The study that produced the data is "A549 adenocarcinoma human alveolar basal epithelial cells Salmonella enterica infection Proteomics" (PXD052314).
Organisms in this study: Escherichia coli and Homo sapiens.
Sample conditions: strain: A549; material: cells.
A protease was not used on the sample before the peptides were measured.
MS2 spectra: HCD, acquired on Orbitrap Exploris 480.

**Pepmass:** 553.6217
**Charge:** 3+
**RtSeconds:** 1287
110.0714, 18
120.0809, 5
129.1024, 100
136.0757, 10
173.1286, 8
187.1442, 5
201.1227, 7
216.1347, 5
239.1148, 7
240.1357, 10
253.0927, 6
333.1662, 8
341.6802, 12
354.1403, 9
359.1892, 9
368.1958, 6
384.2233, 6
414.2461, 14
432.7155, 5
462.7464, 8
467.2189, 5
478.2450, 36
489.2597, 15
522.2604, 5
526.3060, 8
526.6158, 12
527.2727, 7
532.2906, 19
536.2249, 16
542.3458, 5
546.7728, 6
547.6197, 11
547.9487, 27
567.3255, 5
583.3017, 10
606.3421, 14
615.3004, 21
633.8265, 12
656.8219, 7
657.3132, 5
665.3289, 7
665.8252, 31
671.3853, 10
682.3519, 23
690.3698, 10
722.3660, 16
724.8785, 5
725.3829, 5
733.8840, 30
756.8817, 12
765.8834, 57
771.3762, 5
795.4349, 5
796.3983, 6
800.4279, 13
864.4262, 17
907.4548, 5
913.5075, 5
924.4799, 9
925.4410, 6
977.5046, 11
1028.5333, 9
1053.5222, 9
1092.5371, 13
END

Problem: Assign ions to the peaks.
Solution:
- y4, 478.2450
- y5 +K, 606.3421
- y6^2 +E, 368.1958
- y7 +E, 864.4262
- y7^2, 432.7155
- y8 +I, 977.5046
- y8^2, 489.2597
- y9 +D, 1092.5371
- y9^2, 546.7728
- y10^2 +H, 615.3004
- y11^2 +T, 665.8252
- y12^2 +I, 722.3660
- y13^2 +S, 765.8834
- b2 +KS, 216.1347
- b5 +ITH, 567.3255
- b6 +D, 682.3519
- b6^2, 341.6802
- b7 +I, 795.4349
- b8 +E, 924.4799
- b8^2, 462.7464
- b9 +E, 1053.5222
- y4-64, 414.2461
- y5-64, 542.3458
- y6-64, 671.3853
- y6-18^2, 359.1892
- y7-64, 800.4279
- y8-64, 913.5075
- y9-64, 1028.5333
- y10-64^2, 583.3017
- y11-64^2, 633.8265
- y11-18^2, 656.8219
- y11-17^2, 657.3132
- y12-64^2, 690.3698
- y13-64^2, 733.8840
- y13-18^2, 756.8817
- b6-17, 665.3289
- b6-17^2, 333.1662
- b8-17, 907.4548
- parent-64^3, 532.2906
- parent-18^3, 547.6197
- parent-17^3, 547.9487
- internal SI-28, 173.1286
- internal SI, 201.1227
- internal TH, 239.1148
- internal HD, 253.0927
- internal THD, 354.1403
- imm H, 110.0714

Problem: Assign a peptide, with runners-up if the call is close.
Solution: KSITHDIEEKGVRM(ox), 99%

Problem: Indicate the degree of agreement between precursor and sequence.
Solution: theoretical_mz=553.6225; error=-1.5 ppm.

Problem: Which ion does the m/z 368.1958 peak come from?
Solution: The signal at m/z 368.1958 corresponds to y6^2, namely the last 6 residues (EKGVRM), charge 2+.

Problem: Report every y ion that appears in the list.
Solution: y4, y5, y6, y7, y8, y9, y10, y11, y12 and y13.